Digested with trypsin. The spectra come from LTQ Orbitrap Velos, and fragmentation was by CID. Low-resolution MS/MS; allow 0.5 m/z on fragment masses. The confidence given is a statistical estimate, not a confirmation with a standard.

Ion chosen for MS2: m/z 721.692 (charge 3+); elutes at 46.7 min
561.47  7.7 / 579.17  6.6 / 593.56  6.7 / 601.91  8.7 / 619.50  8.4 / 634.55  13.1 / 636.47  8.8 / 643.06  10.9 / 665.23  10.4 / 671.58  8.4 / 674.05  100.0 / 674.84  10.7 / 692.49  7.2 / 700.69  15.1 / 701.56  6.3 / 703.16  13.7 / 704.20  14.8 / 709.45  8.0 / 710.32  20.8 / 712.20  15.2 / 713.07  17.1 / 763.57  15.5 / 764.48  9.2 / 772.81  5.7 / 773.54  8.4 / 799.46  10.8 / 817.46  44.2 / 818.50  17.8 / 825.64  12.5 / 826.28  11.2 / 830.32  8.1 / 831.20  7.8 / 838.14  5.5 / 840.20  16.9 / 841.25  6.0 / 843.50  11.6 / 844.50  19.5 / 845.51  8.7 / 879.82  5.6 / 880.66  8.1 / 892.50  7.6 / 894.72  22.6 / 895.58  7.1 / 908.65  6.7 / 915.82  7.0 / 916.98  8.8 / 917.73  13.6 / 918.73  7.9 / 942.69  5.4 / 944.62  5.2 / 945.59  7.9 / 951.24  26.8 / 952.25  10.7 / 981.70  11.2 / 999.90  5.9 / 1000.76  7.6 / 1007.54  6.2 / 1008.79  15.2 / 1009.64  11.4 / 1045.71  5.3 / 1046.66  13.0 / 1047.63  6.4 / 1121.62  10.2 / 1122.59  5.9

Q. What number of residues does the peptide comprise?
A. Number of residues: 19.

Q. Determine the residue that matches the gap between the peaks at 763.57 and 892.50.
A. The spacing of 128.93 matches glutamate (E), whose residue mass is 129.04.

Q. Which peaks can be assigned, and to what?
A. y6 (692.49); y7 (763.57); y8 (892.50); y9 (1007.54); y10 (1121.62); y10²⁺ (561.47); y12²⁺ (674.05); y14²⁺ (772.81); y15²⁺ (830.32); y16²⁺ (894.72); y17²⁺ (951.24); b5 (619.50); b7 (817.46); b11²⁺ (636.47); b16²⁺ (916.98); b7-H2O (799.46); y18²⁺ or b18²⁺ (1008.79); y7 M+1 (764.48); b7 M+1 (818.50); y10 M+1 (1122.59)

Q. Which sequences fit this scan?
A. FDLKDPTPQNDEAM[Oxidation]TIAIK
Certainty: firm, 99%

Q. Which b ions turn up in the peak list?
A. b5, b7, b11 and b16.

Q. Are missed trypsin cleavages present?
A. Cleavage did not occur after K4; the total is 1.